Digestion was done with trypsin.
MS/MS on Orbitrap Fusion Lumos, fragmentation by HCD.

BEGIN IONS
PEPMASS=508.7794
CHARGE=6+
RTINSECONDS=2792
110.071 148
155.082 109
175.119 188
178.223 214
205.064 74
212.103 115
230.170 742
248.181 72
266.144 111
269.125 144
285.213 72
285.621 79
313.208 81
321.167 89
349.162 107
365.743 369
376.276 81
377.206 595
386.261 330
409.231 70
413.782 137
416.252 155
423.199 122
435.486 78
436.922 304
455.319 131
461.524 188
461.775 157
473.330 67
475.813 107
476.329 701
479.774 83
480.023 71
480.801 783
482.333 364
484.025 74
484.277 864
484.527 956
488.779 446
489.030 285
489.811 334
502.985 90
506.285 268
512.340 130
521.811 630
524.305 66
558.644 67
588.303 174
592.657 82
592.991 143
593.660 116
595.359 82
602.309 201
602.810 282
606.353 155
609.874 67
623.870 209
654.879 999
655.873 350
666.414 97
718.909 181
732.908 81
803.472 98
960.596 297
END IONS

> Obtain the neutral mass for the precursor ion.
3046.633 Da. Working: subtract the proton mass 1.00728 from the m/z, then multiply by 6.

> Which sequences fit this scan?
(tmt)-M(ox)PGGPK(tmt)PGGGPGM(ox)GAPGGHPK(tmt)PPHR
Match probability: 99%

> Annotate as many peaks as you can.
y1 (175.119); y3 (409.231); y4 (506.285); y6 (960.596); y6++ (480.801); y9++ (606.353); y10++ (654.879); y10+++ (436.922); y12++ (718.909); b1 (377.206); b4 (588.303); b6++ (521.811); b10++ (655.873); b12++ (732.908); b4-CH4SO (524.305); int. PGG (212.103); int. PGGG (269.125); int. PGGH (349.162); int. PGGGPG (423.199); int. GPK(tmt) (512.340); int. PGGPK(tmt) (666.414); int. PGGHPK(tmt) (803.472); imm. H (110.071); intact tag (230.170)

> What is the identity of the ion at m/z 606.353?
The peak at m/z 606.353 comes from y9++, that is, the last 9 residues (GGHPKPPHR), charge 2+.

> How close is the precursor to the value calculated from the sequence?
Calculated m/z: 508.7792; error: +0.4 ppm.